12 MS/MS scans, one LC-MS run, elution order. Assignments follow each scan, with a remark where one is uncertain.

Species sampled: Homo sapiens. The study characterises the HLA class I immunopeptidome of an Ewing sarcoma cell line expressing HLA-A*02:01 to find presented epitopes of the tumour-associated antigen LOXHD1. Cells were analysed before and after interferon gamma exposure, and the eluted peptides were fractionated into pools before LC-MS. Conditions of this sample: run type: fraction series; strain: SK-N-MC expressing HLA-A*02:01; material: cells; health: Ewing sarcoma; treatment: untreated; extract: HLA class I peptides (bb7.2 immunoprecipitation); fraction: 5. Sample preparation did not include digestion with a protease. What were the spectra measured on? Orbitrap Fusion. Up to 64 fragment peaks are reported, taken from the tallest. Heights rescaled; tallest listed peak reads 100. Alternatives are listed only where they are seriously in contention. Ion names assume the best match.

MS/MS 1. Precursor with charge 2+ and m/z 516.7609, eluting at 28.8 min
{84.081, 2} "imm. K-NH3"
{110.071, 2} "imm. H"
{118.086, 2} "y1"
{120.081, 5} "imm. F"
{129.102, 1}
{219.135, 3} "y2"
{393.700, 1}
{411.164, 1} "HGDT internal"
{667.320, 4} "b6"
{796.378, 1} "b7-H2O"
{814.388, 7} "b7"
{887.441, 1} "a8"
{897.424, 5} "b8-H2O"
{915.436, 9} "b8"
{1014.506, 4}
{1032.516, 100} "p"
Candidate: KQHGDTFTV
Confidence in the match: possible
Next best: KQHSGEFTV, unlikely
The fragments do not clearly separate these candidates.
Neutral mass: 1031.507 Da

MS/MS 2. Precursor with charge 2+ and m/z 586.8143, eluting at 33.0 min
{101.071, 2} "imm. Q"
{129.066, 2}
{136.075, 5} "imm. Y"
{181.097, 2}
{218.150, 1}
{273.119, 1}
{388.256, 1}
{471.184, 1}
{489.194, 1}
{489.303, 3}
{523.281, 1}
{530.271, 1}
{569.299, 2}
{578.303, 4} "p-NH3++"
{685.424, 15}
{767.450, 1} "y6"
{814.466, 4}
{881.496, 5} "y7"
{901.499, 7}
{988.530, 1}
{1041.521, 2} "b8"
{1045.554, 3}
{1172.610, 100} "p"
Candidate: YQNHRITQL
Confidence in the match: probable
Molecular formula: C51H81N17O15
Neutral mass: 1171.614 Da

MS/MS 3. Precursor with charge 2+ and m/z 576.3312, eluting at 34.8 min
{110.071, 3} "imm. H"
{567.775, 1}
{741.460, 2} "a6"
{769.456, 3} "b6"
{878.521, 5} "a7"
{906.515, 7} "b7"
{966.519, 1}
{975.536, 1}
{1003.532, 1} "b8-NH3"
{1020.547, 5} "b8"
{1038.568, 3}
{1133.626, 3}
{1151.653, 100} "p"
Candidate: RLKEIEHNL
Confidence in the match: probable
Molecular formula: C50H86N16O15
Neutral mass: 1150.648 Da

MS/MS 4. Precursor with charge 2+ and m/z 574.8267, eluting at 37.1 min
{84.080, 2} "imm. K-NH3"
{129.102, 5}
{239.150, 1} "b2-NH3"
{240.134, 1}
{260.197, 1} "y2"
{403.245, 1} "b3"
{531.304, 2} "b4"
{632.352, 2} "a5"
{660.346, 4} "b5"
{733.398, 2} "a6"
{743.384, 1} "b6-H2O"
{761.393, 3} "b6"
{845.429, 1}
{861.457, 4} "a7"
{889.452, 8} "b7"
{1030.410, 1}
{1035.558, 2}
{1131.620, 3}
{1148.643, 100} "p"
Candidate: RVFQETQKL
Confidence in the match: confident
Molecular formula: C51H85N15O15
Neutral mass: 1147.639 Da

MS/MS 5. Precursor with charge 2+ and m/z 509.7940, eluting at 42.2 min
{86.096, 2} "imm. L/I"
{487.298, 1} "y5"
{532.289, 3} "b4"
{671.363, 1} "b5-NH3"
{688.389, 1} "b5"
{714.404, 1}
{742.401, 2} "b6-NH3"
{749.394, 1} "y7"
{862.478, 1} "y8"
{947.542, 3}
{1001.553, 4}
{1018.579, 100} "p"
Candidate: RIFDRAVAA
Confidence in the match: probable
Molecular formula: C45H75N15O12
Neutral mass: 1017.573 Da

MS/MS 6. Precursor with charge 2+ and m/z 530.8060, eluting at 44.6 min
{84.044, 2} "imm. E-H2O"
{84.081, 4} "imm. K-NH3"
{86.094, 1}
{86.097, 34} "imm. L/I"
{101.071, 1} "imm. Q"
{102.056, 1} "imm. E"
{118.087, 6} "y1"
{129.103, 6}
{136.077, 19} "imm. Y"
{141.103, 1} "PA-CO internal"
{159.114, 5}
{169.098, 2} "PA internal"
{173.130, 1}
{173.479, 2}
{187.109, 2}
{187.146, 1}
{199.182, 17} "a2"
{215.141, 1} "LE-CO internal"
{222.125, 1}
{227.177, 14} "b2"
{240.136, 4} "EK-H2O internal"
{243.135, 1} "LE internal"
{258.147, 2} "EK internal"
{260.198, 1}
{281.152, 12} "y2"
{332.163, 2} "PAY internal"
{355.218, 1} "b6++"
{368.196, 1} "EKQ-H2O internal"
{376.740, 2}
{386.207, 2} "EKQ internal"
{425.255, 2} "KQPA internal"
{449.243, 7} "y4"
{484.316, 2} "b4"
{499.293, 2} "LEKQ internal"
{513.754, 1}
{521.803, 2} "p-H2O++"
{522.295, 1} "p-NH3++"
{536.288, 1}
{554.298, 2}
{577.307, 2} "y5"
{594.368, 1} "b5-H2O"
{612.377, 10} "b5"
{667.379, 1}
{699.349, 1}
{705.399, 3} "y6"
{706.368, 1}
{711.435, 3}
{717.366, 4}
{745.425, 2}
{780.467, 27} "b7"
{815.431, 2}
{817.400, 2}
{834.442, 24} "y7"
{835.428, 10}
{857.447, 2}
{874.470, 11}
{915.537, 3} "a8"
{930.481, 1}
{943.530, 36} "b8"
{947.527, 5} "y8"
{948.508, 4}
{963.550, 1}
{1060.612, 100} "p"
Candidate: ILEKQPAYV
Confidence in the match: confident
Molecular formula: C50H81N11O14
Neutral mass: 1059.597 Da

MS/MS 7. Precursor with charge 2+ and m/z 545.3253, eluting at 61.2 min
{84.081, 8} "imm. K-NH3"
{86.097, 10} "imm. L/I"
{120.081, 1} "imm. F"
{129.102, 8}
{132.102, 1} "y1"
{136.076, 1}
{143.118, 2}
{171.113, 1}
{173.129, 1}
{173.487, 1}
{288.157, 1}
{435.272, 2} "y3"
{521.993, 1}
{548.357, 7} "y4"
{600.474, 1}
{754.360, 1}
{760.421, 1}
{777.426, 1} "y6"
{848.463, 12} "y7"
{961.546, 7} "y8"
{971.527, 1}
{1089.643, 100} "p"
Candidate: KIANDIRFL
Confidence in the match: confident
Molecular formula: C50H84N14O13
Neutral mass: 1088.636 Da

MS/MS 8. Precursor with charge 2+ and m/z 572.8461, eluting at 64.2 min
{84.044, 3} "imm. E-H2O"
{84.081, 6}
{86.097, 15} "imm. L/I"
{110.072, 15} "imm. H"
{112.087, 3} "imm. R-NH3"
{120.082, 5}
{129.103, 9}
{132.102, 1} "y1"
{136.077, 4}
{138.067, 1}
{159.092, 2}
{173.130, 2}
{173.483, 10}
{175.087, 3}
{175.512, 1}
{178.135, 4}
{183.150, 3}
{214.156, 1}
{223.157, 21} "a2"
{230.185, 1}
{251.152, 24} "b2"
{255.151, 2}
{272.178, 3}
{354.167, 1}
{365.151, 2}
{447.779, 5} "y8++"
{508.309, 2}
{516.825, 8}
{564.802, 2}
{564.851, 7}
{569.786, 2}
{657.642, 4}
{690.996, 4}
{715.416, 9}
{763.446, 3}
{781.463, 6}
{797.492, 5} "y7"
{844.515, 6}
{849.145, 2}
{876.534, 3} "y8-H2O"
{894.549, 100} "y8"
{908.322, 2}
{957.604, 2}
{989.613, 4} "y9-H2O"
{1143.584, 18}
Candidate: HLPPVRLAEL
Confidence in the match: likely
Neutral mass: 1143.678 Da

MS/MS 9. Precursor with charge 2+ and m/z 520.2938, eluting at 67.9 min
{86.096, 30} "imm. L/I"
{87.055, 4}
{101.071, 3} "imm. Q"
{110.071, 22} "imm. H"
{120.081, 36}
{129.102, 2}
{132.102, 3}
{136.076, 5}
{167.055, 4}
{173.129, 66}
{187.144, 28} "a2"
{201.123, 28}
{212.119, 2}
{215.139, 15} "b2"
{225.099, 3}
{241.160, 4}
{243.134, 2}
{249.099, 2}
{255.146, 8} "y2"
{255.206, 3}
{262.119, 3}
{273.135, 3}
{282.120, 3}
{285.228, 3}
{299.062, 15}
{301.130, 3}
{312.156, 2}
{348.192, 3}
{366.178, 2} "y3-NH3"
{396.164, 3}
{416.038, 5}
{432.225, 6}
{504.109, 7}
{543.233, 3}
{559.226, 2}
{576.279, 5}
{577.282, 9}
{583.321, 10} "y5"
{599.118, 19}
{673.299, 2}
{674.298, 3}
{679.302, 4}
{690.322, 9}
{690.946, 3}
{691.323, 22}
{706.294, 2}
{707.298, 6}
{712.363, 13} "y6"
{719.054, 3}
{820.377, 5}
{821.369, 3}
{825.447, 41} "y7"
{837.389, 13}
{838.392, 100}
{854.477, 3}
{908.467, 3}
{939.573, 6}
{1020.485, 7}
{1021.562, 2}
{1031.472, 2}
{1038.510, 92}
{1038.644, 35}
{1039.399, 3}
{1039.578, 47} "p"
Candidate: TLLESIQHV
Confidence in the match: confident
Molecular formula: C46H78N12O15
Neutral mass: 1038.573 Da
Likely interfering peptide: SLFNGSHYL, charge 2, m/z 519.26; its peaks: y1 132.102, b2 201.123, b3 348.192, y3 432.225, y5 576.279, y6 690.322, y7 837.389

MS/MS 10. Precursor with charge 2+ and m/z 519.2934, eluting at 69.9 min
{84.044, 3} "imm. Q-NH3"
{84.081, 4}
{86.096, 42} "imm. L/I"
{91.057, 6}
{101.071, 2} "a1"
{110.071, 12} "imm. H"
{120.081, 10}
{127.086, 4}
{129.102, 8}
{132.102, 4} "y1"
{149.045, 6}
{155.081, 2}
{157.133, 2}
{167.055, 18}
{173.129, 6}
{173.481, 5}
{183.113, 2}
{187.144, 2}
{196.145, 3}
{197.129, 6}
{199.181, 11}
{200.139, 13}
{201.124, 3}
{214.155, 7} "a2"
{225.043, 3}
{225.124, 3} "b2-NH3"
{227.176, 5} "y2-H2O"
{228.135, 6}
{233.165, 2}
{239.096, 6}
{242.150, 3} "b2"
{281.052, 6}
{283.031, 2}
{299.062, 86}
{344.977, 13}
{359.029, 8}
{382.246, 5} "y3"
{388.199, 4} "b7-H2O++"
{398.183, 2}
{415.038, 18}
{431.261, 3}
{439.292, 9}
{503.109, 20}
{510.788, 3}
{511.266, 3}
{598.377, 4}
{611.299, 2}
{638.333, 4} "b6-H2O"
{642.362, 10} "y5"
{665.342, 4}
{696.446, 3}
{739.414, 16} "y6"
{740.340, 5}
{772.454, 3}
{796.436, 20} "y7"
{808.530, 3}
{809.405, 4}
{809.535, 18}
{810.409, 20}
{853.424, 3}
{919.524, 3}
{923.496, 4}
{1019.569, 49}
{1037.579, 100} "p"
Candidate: QLGPPYHIL
Confidence in the match: confident
Molecular formula: C50H76N12O12
Neutral mass: 1036.572 Da

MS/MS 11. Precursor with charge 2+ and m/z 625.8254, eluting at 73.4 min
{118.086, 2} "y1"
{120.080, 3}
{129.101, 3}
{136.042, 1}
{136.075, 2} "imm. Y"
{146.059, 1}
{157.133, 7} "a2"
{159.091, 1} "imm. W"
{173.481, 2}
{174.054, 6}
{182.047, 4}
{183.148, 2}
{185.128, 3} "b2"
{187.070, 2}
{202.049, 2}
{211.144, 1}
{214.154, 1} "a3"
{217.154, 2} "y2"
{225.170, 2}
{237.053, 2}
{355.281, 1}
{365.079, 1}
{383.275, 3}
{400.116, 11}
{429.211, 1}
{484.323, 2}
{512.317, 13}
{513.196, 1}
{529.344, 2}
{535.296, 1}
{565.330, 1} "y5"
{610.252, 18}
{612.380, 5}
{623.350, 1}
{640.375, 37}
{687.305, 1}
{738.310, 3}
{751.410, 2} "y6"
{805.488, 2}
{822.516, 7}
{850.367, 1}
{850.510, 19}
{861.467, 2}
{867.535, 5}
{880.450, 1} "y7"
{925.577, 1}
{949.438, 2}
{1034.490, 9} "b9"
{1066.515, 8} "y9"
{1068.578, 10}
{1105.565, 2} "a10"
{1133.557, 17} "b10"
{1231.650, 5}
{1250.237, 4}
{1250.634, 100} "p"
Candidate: ALGEEWKGYVV
Confidence in the match: confident
Molecular formula: C59H87N13O17
Neutral mass: 1249.636 Da

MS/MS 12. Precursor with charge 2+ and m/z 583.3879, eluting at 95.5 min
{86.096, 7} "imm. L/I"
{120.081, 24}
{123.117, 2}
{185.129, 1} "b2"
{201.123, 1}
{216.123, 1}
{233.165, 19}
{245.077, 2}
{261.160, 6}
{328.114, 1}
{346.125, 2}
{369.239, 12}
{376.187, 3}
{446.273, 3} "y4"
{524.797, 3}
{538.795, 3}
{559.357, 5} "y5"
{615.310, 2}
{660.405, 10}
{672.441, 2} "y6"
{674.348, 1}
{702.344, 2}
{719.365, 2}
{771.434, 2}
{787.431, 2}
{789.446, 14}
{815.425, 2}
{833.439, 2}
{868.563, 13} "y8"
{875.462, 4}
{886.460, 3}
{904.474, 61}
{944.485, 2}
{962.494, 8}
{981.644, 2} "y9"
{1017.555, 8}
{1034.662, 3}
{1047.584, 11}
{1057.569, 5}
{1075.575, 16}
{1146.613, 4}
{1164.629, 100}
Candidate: LALVPILVART
Confidence in the match: probable
Molecular formula: C55H100N14O13
Neutral mass: 1164.761 Da
Likely interfering peptide: FLDETLRSLA, charge 2, m/z 582.82; its peaks: b2 261.160, b3 376.187, y6 660.405, b6 719.365, y7 789.446, b7 875.462, y8 904.474, b8 962.494, y9 1017.555, b9 1075.575